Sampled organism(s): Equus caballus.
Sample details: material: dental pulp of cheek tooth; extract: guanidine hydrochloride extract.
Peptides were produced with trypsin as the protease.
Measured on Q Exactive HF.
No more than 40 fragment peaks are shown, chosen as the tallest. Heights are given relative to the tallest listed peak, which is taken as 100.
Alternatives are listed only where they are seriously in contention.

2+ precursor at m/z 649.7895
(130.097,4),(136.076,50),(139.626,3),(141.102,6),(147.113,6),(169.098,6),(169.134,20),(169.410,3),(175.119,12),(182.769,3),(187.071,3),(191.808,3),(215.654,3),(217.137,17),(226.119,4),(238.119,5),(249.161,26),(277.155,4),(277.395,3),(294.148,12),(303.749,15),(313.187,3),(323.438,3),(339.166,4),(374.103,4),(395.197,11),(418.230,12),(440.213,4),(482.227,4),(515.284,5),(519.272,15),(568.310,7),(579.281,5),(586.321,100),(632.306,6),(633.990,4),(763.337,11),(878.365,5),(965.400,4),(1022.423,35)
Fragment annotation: y1 175.12 | y4 519.27 | y6 763.34 | y7 878.37 | y8 965.40 | y9 1022.42 | b2 277.16 | a2 249.16 | Y immonium 136.08
Assignment: IYGSDEDLC(cam)AR, firm
Modifications: carbamidomethylation on C9; Chemical formula: C53H83N15O21S; Bond coverage: 6 of 10; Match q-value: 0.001; Protein match: C-type mannose receptor 2 (MRC2, F6SEM5); Position in protein: 129-139; Protein's organism: Equus caballus; Residues whose order the peaks leave open: I1-Y2, E6-D7, L8-A10